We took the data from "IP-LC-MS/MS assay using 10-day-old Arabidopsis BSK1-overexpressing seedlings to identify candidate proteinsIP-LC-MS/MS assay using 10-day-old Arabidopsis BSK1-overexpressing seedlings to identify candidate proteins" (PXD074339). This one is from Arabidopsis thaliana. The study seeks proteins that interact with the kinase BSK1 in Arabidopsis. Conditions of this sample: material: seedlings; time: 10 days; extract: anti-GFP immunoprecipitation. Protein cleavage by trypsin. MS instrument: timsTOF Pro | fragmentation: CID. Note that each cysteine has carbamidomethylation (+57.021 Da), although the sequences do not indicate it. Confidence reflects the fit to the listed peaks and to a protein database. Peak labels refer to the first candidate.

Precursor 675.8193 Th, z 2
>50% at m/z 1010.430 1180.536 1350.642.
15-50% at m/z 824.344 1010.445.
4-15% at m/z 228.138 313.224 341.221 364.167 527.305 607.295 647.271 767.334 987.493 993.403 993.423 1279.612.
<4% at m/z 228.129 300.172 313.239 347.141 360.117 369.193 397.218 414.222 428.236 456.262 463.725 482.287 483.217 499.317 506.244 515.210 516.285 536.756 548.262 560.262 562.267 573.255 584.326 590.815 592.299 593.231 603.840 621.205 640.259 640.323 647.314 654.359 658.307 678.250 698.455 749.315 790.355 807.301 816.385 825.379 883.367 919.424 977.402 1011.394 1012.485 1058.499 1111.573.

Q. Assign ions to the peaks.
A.
b3: 228.138
int(IW): 300.172
a4: 313.224
b4: 341.221
y3-NH3: 347.141
y3: 364.167
int(GIWG): 414.222
b5: 527.305
y9++: 562.267
b6: 584.326
y5: 607.295
y6-H2O: 749.315
y6: 767.334
y7: 824.344
b9: 987.493
y8-NH3: 993.403
y8: 1010.430
y10: 1180.536
y11: 1279.612
precursor: 1350.642

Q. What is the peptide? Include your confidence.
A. AVGIWGCKDCGK, probability 0.99

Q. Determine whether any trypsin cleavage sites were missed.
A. Missed cleavages: 1; C-terminal to K8.

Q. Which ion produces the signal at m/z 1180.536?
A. m/z 1180.536 is due to y10, that is, the last 10 residues (GIWGCKDCGK), charge 1+.